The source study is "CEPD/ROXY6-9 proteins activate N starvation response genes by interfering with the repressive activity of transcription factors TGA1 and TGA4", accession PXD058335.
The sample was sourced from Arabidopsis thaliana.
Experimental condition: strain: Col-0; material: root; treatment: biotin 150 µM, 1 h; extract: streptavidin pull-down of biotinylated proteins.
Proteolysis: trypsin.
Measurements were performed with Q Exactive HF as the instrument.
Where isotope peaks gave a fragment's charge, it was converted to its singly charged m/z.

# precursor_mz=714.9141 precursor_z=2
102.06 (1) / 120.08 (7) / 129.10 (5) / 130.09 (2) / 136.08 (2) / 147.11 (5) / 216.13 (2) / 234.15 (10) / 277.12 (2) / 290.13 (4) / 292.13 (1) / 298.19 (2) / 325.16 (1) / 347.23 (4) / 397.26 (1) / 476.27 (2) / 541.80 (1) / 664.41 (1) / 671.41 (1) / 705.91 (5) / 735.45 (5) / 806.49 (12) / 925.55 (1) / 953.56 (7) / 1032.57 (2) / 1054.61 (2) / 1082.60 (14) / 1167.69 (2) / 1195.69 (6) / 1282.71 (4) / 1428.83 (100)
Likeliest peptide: (fo)-IRVPGIAAFELSK
Conf.: leaning
Observed mass: 1427.814 Da
Interpreted peaks:
102.06 (1) immonium E / 120.08 (7) immonium F / 129.10 (5) y(1)-H2O+ / 130.09 (2) y(1)-NH3+ / 136.08 (2) unassigned / 147.11 (5) y(1)+ / 216.13 (2) y(2)-H2O+ / 234.15 (10) y(2)+ / 277.12 (2) int(FE) / 290.13 (4) unassigned / 292.13 (1) unassigned / 298.19 (2) b(2)+ / 325.16 (1) unassigned / 347.23 (4) y(3)+ / 397.26 (1) b(3)+ / 476.27 (2) y(4)+ / 541.80 (1) b(10)++ / 664.41 (1) b(6)+ / 671.41 (1) unassigned / 705.91 (5) prec-H2O++ / 735.45 (5) b(7)+ / 806.49 (12) b(8)+ / 925.55 (1) unassigned / 953.56 (7) b(9)+ / 1032.57 (2) y(10)+ / 1054.61 (2) a(10)+ / 1082.60 (14) b(10)+ / 1167.69 (2) a(11)+ / 1195.69 (6) b(11)+ / 1282.71 (4) b(12)+ / 1428.83 (100) prec+